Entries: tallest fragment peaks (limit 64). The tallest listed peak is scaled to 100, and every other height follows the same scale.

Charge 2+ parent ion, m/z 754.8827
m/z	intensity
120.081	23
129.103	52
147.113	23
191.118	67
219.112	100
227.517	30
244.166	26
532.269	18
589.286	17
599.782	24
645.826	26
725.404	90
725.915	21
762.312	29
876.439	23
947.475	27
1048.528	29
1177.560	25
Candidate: AFLETASKEEGAQK
Est. probability: 99%
Mods: none; Chemical formula: C65H105N17O24; Theoretical neutral mass: 1507.7518 Da; Error: -0.7 ppm; Share of listed intensity explained: 66%; Backbone bonds with an ion: 7 of 13; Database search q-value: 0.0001; From protein: Peptidyl-prolyl cis-trans isomerase (MXAN_7110, Q1CWK0); Location: 116-129; Taxon: Myxococcus xanthus; Precursor neutral mass: 1507.751 Da; Order not fixed by the main ion series: A1-F2, S7-E9, E10-Q13
Assignments: b2 (219.112) | a2 (191.118) | y1-H2O (129.103) | y10 (1048.528) | y9 (947.475) | y12(2+) (645.826) | y11 (1177.560) | y1 (147.113) | y8 (876.439) | immonium F (120.081) | y5 (532.269) | y11(2+) (589.286)

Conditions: Taxon: Myxococcus xanthus DK 1622. Recorded for this sample: strain: DK1622 derivative. The sample was digested using trypsin. Which instrument? Q Exactive.